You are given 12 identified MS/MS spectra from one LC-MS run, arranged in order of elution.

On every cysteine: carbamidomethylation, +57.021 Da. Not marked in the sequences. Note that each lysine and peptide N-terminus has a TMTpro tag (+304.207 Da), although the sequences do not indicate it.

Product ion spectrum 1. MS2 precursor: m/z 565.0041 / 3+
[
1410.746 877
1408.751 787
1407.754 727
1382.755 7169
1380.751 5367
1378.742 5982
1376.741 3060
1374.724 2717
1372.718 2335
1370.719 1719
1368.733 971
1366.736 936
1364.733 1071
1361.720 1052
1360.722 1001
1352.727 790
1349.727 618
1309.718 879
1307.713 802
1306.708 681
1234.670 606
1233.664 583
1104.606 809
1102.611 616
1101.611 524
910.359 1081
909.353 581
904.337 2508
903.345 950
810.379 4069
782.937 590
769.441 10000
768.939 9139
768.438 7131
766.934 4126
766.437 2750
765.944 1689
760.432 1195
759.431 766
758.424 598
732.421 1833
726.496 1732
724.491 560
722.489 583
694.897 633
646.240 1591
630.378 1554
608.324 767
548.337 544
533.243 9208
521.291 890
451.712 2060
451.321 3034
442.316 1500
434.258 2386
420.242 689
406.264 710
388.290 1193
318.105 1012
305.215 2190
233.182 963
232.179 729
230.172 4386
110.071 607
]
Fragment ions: 810.38 [b5] | 451.32 [y1] | 434.26 [b1] | 305.22 [cleaved tag] | 630.38 [y6^2] | 442.32 [y2^2] | 521.29 [b2] | 608.32 [b3] | 406.26 [a1]
Likeliest peptide: ESSSDKK
Estimated confidence: 0.90
Observed mass: 1691.990 Da

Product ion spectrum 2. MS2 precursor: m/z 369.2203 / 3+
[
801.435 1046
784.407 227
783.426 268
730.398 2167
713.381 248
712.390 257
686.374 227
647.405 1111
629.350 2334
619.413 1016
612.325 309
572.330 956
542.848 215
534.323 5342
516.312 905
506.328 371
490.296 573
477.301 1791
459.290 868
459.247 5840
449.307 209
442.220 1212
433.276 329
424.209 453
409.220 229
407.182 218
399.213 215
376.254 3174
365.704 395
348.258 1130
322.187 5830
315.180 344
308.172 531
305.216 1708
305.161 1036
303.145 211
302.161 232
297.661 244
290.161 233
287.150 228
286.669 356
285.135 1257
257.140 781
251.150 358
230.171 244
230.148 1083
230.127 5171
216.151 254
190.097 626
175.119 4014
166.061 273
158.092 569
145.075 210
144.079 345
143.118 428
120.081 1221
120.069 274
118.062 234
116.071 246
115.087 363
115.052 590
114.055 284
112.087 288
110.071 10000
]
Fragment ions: 110.07 [imm. H] | 459.25 [y3] | 322.19 [y2] | 534.32 [b3] | 230.13 [y3^2] | 175.12 [y1] | 376.25 [b1] | 629.35 [y5] | 730.40 [y6] | 477.30 [b2] | 305.22 [cleaved tag] | 285.14 [int HF] | 120.08 [imm. F] | 442.22 [y3-NH3] | 348.26 [a1] | 647.41 [b4] | 305.16 [y2-NH3] | 619.41 [a4] | 572.33 [y4] | 516.31 [b3-H2O] | 459.29 [b2-H2O] | 257.14 [int HF-CO] | 158.09 [y1-NH3] | 308.17 [int GLH] | 365.70 [y6^2] | 506.33 [a3] | 251.15 [int LH] | 286.67 [y4^2] | 315.18 [y5^2] | 612.33 [y5-NH3] | 112.09 [imm. R-NH3] | 712.39 [y6-H2O] | 409.22 [int TGLH] | 449.31 [a2]
Likeliest peptide: ATGLHFR
Estimated confidence: 0.99
Observed mass: 1104.639 Da

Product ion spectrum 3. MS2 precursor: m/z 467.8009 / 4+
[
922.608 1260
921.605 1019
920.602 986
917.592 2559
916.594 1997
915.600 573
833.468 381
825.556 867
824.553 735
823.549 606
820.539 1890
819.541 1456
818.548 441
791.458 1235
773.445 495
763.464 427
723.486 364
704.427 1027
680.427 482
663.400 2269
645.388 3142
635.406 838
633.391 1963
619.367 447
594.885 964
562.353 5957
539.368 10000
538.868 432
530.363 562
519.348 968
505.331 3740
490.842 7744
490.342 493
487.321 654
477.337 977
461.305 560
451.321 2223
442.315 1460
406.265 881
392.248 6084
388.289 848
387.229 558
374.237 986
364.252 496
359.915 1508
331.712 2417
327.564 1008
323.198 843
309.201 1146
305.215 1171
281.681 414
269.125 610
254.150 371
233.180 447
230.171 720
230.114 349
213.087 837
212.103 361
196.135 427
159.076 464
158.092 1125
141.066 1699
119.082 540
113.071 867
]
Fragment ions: 539.37 [y4^2] | 490.84 [y3^2] | 392.25 [b1] | 562.35 [b3] | 505.33 [b2] | 645.39 [b4-H2O] | 663.40 [b4] | 451.32 [y1] | 141.07 [int GT-H2O] | 359.92 [y4^3] | 442.32 [y2^2] | 791.46 [b5] | 305.22 [cleaved tag] | 327.56 [y3^3] | 477.34 [a2] | 594.89 [y5-NH3^2] | 635.41 [a4] | 487.32 [b2-H2O] | 530.36 [int PK] | 364.25 [a1] | 773.45 [b5-H2O] | 159.08 [int GT] | 763.46 [a5] | 212.10 [int TQ-H2O] | 230.11 [int TQ]
Likeliest peptide: SLGTQPPKK
Estimated confidence: 0.99
Observed mass: 1867.174 Da

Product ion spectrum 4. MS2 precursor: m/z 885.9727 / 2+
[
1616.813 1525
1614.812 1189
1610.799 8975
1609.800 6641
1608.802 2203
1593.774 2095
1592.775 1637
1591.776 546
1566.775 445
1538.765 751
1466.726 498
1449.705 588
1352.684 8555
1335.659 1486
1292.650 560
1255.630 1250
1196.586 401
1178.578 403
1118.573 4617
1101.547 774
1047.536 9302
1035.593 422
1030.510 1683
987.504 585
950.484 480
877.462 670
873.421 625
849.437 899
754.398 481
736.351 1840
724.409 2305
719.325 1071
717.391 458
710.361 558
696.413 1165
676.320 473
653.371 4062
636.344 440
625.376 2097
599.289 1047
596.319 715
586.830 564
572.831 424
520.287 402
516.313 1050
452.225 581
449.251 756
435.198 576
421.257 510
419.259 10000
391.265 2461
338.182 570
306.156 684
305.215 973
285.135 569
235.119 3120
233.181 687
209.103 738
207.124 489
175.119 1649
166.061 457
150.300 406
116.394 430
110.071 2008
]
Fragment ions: 419.26 [b1] | 1047.54 [y8] | 1352.68 [y11] | 1118.57 [y9] | 653.37 [b3] | 235.12 [int PH] | 391.27 [a1] | 724.41 [b4] | 625.38 [a3] | 110.07 [imm. H] | 736.35 [y5] | 1030.51 [y8-NH3] | 175.12 [y1] | 1335.66 [y11-NH3] | 1255.63 [y10] | 696.41 [a4] | 719.33 [y5-NH3] | 516.31 [b2] | 599.29 [y4] | 305.22 [cleaved tag] | 849.44 [y6] | 1101.55 [y9-NH3] | 449.25 [int PTIH] | 209.10 [int HA] | 596.32 [int PTIHF] | 306.16 [int PHA] | 877.46 [p-NH3^2] | 452.23 [y3] | 435.20 [y3-NH3] | 338.18 [y2] | 285.14 [int HF] | 586.83 [b8^2] | 710.36 [int PTIHFN] | 207.12 [int PH-CO] | 950.48 [y7] | 717.39 [b10^2] | 636.34 [b3-NH3] | 1035.59 [b7]
Likeliest peptide: NPHAPTIHFNYR
Estimated confidence: 0.99
Observed mass: 1769.931 Da

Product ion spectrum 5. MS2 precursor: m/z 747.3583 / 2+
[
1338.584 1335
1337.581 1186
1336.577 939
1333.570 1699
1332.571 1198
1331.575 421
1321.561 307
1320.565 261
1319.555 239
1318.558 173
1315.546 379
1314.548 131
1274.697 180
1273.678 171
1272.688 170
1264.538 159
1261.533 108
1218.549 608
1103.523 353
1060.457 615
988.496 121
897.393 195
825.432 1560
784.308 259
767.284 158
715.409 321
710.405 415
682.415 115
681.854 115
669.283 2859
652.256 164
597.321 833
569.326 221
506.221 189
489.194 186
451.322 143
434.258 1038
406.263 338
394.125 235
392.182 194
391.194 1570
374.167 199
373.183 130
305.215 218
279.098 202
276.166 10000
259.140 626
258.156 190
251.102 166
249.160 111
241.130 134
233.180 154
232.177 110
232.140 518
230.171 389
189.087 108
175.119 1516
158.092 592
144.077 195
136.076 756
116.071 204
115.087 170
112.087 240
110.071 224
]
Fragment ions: 276.17 [y2] | 669.28 [y5] | 391.19 [y3] | 825.43 [b4] | 175.12 [y1] | 434.26 [b1] | 597.32 [b2] | 136.08 [imm. Y] | 259.14 [y2-NH3] | 1060.46 [y8] | 1218.55 [b7] | 158.09 [y1-NH3] | 710.41 [b3] | 1103.52 [b6] | 406.26 [a1] | 784.31 [y6] | 112.09 [imm. R-NH3] | 394.13 [int DYD] | 569.33 [a2] | 305.22 [cleaved tag] | 279.10 [int DY] | 374.17 [y3-NH3] | 897.39 [y7] | 392.18 [int YLD] | 258.16 [y2-H2O] | 506.22 [y4] | 489.19 [y4-NH3] | 251.10 [int DY-CO] | 652.26 [y5-NH3] | 767.28 [y6-NH3] | 373.18 [y3-H2O] | 988.50 [b5] | 682.42 [a3]
Likeliest peptide: EYLDYDDTR
Estimated confidence: 0.99
Observed mass: 1492.702 Da

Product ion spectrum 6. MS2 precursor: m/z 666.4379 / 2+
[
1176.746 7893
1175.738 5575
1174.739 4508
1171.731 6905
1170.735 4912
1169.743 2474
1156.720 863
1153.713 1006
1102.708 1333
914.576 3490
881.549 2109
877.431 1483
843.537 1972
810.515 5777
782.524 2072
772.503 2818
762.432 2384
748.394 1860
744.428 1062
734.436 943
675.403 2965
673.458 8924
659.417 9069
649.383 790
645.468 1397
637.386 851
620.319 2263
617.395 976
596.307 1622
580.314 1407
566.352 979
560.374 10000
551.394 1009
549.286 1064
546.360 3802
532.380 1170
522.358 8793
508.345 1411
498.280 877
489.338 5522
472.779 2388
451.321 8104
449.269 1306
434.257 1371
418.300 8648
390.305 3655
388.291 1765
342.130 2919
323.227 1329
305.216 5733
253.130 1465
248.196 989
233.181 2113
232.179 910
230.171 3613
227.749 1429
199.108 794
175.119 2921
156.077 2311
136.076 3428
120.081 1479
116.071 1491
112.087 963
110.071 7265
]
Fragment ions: 560.37 [b3] | 659.42 [y3] | 673.46 [b4] | 522.36 [y2] | 418.30 [b1] | 451.32 [y1] | 110.07 [imm. H] | 810.52 [b5] | 305.22 [cleaved tag] | 489.34 [b2] | 390.31 [a1] | 914.58 [y6] | 772.50 [y4] | 881.55 [b6] | 782.52 [a5] | 843.54 [y5] | 645.47 [a4] | 532.38 [a3]
Likeliest peptide: LAALHAK
Estimated confidence: 0.99
Observed mass: 1330.861 Da

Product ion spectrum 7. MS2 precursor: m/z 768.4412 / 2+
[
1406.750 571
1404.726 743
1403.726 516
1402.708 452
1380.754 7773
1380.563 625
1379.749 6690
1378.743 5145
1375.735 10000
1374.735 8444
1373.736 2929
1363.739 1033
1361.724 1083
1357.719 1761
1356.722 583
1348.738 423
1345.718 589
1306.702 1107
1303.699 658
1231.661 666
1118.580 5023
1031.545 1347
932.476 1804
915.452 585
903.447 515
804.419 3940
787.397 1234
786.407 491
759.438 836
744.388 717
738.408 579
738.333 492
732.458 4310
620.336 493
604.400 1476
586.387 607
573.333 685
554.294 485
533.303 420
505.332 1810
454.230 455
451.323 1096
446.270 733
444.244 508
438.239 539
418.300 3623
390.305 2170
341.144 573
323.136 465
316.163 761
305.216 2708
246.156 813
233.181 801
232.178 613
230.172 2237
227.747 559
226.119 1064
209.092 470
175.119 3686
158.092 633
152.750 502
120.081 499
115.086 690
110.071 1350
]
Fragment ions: 1118.58 [y11] | 732.46 [b4] | 804.42 [y8] | 175.12 [y1] | 418.30 [b1] | 305.22 [cleaved tag] | 390.31 [a1] | 505.33 [b2] | 932.48 [y9] | 604.40 [b3] | 1031.55 [y10] | 787.40 [y8-NH3] | 759.44 [p-H2O^2] | 246.16 [y2] | 316.16 [y3-NH3] | 446.27 [y4] | 158.09 [y1-NH3] | 586.39 [b3-H2O] | 915.45 [y9-NH3] | 620.34 [y6] | 786.41 [y8-H2O] | 533.30 [y5]
Likeliest peptide: ISVQPSSSLSAR
Estimated confidence: 0.99
Observed mass: 1534.868 Da

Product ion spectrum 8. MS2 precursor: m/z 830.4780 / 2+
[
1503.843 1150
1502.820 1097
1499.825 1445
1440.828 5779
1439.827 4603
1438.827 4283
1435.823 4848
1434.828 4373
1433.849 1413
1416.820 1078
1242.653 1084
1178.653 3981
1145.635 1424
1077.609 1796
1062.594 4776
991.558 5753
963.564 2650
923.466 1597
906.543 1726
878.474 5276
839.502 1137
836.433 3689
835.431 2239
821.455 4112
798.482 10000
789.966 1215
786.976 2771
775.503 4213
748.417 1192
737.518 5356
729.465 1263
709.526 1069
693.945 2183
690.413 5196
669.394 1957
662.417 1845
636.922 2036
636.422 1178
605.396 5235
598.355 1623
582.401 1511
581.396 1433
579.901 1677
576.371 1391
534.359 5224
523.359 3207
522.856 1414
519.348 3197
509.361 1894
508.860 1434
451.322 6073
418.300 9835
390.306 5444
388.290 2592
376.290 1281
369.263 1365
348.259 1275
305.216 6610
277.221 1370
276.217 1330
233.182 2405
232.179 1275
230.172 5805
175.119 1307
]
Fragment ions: 798.48 [p-CH4SO^2] | 418.30 [b1] | 305.22 [cleaved tag] | 451.32 [y1] | 991.56 [b7] | 390.31 [a1] | 878.47 [b6] | 605.40 [y3-CH4SO] | 534.36 [y2-CH4SO] | 690.41 [b4] | 1062.59 [b8] | 775.50 [y5-CH4SO] | 821.46 [b5] | 1178.65 [y9-CH4SO] | 519.35 [b2] | 963.56 [a7] | 669.39 [y3] | 662.42 [a4] | 1077.61 [y8-CH4SO] | 906.54 [y6-CH4SO] | 598.36 [y2] | 1145.64 [b9-CH4SO] | 576.37 [b3] | 839.50 [y5] | 1242.65 [y9]
Likeliest peptide: ITGNMGLAM[Oxidation]K
Estimated confidence: 0.99
Observed mass: 1658.941 Da

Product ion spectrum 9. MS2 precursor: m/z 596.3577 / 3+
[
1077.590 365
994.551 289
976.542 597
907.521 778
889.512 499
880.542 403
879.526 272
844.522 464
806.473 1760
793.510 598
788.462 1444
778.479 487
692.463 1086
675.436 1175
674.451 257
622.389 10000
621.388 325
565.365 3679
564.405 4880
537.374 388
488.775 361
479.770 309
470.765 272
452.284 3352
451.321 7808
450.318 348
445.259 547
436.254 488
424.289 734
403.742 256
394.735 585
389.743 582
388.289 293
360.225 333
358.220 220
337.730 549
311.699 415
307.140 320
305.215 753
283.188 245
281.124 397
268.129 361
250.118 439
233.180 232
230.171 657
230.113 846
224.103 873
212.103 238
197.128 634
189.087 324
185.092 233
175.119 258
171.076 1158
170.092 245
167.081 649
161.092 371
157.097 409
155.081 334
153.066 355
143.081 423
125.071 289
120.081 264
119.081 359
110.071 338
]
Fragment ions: 622.39 [b3] | 451.32 [y1] | 564.41 [y2] | 565.37 [b2] | 452.28 [b1] | 806.47 [b5] | 788.46 [b5-H2O] | 675.44 [y3-NH3] | 171.08 [int ST-H2O] | 692.46 [y3] | 230.11 [int TQ] | 907.52 [b6] | 305.22 [cleaved tag] | 424.29 [a1] | 167.08 [int PS-H2O] | 793.51 [y4] | 976.54 [b7-H2O] | 889.51 [b6-H2O] | 778.48 [a5] | 157.10 [int PS-CO] | 880.54 [y5] | 537.37 [a2] | 161.09 [int ST-CO] | 1077.59 [b8-H2O] | 155.08 [int GP] | 189.09 [int ST] | 994.55 [b7] | 879.53 [a6] | 120.08 [imm. F] | 674.45 [y3-H2O] | 212.10 [int TQ-H2O] | 185.09 [int PS]
Likeliest peptide: FLGPSTSTQIK
Estimated confidence: 0.99
Observed mass: 1786.051 Da

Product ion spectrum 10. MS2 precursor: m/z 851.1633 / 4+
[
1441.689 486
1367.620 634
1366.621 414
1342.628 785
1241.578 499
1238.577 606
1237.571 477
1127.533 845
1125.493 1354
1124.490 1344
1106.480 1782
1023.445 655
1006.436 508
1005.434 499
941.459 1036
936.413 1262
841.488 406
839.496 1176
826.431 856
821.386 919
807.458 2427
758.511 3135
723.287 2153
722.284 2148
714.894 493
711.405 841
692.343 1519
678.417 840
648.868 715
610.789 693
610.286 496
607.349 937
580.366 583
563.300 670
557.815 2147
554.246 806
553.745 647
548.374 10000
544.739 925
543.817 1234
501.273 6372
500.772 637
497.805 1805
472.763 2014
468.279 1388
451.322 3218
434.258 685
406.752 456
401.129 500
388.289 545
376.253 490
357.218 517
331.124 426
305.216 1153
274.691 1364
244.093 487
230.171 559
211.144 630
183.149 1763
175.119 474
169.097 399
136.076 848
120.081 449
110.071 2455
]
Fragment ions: 548.37 [y2] | 451.32 [y1] | 758.51 [y4] | 1106.48 [b7-H2O] | 692.34 [b3] | 274.69 [y2^2] | 1125.49 [b7+i] | 1124.49 [b7] | 936.41 [b5] | 305.22 [cleaved tag] | 821.39 [b4] | 434.26 [b1] | 563.30 [b2] | 1023.45 [b6] | 1367.62 [b9+i] | 1238.58 [b8+i] | 1006.44 [b6-H2O+i] | 1005.43 [b6-H2O] | 1237.57 [b8] | 331.12 [int SDQ] | 1366.62 [b9]
Likeliest peptide: EEEEDSTIEASDQVSDDTVEMPLPK
Estimated confidence: 0.99
Observed mass: 3400.624 Da

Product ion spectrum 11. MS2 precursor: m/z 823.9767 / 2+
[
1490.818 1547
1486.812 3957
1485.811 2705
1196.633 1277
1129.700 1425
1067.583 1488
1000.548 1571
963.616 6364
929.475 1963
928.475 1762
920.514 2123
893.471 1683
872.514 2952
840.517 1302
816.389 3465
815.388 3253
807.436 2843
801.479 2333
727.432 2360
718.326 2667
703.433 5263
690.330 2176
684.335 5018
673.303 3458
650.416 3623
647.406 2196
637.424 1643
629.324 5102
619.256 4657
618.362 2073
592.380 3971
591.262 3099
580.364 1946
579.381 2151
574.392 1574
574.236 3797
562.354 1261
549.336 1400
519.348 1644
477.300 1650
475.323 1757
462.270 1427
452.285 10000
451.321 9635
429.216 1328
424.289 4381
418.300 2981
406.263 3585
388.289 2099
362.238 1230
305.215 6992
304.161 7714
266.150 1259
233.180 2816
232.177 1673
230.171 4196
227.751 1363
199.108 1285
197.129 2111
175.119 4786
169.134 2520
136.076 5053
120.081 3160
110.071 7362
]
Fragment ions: 451.32 [y1] | 305.22 [cleaved tag] | 406.26 [b1] | 120.08 [imm. F] | 807.44 [b4] | 727.43 [y3] | 647.41 [b3] | 920.51 [b5] | 580.36 [y2] | 519.35 [b2] | 1000.55 [y5] | 1067.58 [b6] | 840.52 [y4] | 1196.63 [b7] | 562.35 [y2-H2O]
Likeliest peptide: TLQCLFEK
Estimated confidence: 0.99
Observed mass: 1645.939 Da

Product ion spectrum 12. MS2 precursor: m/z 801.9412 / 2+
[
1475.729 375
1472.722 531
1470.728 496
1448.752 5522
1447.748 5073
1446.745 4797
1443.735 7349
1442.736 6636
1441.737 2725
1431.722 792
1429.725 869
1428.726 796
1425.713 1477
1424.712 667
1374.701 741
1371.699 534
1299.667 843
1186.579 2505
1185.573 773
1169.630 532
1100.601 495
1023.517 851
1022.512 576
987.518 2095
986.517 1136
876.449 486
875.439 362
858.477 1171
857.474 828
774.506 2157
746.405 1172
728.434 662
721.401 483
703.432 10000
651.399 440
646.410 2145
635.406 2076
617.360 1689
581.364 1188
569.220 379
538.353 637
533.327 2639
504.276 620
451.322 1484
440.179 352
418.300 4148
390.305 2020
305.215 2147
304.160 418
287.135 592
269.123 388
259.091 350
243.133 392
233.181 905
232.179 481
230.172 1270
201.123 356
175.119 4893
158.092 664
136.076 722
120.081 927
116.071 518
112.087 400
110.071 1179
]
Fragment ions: 175.12 [y1] | 418.30 [b1] | 305.22 [cleaved tag] | 390.31 [a1] | 617.36 [y5] | 581.36 [b2] | 746.41 [y6] | 986.52 [b5] | 120.08 [imm. F] | 857.47 [b4] | 1185.57 [y9] | 136.08 [imm. Y] | 158.09 [y1-NH3] | 728.43 [b3] | 504.28 [y4] | 287.14 [y2-NH3] | 1022.51 [y8] | 304.16 [y2] | 112.09 [imm. R-NH3] | 569.22 [int YFEE] | 875.44 [y7] | 440.18 [int YFE]
Likeliest peptide: LYFEELSLER
Estimated confidence: 0.99
Observed mass: 1601.868 Da

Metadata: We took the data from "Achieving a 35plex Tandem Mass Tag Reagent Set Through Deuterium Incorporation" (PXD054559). In terms of species, the sample is from Homo sapiens. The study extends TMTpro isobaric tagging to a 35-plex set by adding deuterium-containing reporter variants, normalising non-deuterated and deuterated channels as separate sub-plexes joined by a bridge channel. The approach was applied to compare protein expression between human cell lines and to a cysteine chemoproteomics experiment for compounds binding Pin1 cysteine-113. The sample: material: cells. Enzyme used for proteolysis: trypsin. The method of fragmentation was HCD.